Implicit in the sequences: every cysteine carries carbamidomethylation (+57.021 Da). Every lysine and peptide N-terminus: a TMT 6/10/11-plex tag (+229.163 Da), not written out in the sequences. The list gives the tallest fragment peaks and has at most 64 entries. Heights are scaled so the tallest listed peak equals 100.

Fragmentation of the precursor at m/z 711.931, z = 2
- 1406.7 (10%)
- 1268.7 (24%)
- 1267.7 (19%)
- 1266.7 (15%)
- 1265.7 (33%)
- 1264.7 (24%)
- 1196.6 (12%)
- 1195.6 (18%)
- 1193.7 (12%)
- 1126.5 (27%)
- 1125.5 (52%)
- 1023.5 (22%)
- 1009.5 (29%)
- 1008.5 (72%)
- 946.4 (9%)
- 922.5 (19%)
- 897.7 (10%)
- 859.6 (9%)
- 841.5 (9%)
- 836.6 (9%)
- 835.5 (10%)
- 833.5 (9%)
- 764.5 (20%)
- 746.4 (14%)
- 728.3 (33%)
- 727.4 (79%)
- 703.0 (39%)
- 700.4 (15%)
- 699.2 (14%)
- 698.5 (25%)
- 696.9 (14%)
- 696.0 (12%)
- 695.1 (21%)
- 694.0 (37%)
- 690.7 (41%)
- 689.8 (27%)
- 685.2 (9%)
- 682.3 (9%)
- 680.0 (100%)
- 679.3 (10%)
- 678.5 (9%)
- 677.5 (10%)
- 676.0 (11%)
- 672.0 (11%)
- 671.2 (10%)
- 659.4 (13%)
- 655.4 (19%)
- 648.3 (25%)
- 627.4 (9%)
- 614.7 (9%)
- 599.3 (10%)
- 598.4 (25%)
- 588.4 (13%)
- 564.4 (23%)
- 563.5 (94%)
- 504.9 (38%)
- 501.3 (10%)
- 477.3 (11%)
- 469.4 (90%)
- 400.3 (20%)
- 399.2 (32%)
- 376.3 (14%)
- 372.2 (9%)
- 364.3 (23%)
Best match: GLTSASLSTK (near certain)
Calculated mass: 1421.8495 Da; Explained intensity: 15%; Bond coverage: 8 of 9; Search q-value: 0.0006; Source protein: Pituitary homeobox 2 (Pitx2, P97474); Protein positions: 183-192; Observed mass: 1421.847 Da
Marked peaks:
ion	m/z
a2	372.2
y1	376.3
y2	477.3
b3	501.3
b4	588.4
b5	659.4
y4	677.5
p-18^2+	703.0
b6	746.4
y5	764.5
y6	835.5
b7-18	841.5
b7	859.6
y7	922.5
b8	946.4
y8	1023.5

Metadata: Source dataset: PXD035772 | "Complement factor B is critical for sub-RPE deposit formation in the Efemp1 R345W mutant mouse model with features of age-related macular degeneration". Species of origin: Mus musculus. Digestion was done with trypsin. Data were collected with CID fragmentation on Orbitrap Fusion Lumos. Fragment tolerance: 0.5 m/z.